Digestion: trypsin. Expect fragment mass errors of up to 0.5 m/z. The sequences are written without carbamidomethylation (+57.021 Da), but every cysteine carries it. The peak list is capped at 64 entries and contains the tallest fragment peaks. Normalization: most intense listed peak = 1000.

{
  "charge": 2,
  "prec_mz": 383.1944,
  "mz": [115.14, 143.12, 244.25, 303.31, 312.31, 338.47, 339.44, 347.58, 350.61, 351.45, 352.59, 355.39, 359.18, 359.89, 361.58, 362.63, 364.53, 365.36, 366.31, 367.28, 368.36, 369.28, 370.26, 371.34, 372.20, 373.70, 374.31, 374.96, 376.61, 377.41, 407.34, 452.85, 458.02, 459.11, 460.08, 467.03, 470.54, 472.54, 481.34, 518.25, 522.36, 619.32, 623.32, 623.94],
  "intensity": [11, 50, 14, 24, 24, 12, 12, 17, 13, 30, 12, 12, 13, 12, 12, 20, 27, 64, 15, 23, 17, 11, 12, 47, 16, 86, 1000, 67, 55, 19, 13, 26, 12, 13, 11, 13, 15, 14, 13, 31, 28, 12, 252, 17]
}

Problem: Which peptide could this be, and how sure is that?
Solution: AATDIM[Oxidation]K - very high, 99%

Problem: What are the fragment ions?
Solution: y4 522.36 | y5 623.32 | y5²⁺ 312.31 | b2 143.12 | y5-H2O²⁺ 303.31 | parent-H2O²⁺ 374.31

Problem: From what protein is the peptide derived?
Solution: Retinol dehydrogenase 13 (A0A8W8I7C1), residues 126 to 132; the same sequence is also encoded elsewhere (other genes: 4).

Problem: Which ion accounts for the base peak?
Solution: The annotation at m/z 374.31 is parent-H2O²⁺, which stands for the whole peptide after loss of water.

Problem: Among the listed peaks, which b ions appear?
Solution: b2.

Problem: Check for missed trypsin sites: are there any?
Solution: None present.